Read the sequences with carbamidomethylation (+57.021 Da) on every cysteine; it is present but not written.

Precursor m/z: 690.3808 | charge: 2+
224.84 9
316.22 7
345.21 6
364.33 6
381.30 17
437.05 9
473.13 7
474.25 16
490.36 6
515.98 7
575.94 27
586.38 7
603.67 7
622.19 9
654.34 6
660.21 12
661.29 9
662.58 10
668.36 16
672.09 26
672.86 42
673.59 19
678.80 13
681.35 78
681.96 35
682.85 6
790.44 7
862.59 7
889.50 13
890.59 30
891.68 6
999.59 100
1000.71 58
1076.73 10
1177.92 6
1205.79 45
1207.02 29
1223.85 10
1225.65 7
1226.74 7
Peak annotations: y3 +WER = 490.36 | y8 = 999.59 | y10²⁺ +SR = 622.19 | b3 +HSR = 381.30 | b8 = 890.59 | b9 +W = 1076.73 | b10 +E = 1205.79 | b10²⁺ = 603.67 | y10-NH3 = 1225.65 | b3-NH3 = 364.33 | a6 = 662.58 | a8 = 862.59 | b6-NH3 or y5-NH3 = 673.59 | precursor-H2O²⁺ = 681.35 | b8 isotope = 891.68 | y8 isotope = 1000.71 | y10-NH3 isotope = 1226.74
Top hit: HSRPIVTVWER [firm, 99%]
PTMs: none
Monoisotopic mass: 1378.7470 Da
Bonds covered: 5 of 10
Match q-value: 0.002
Protein: Regulation of nuclear pre-mRNA domain-containing protein 1A (RPRD1A, Q96P16)
Protein positions: 36-46
Species: Homo sapiens
Residues whose order the peaks leave open: S2-R3, P4-V8

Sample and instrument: The sample under study is from Homo sapiens. Sample conditions: strain: HEK293T; material: nucleosome/chromatin fraction; extract: affinity purification. Protein cleavage by trypsin. MS2 resolution: low (0.5 m/z tolerance).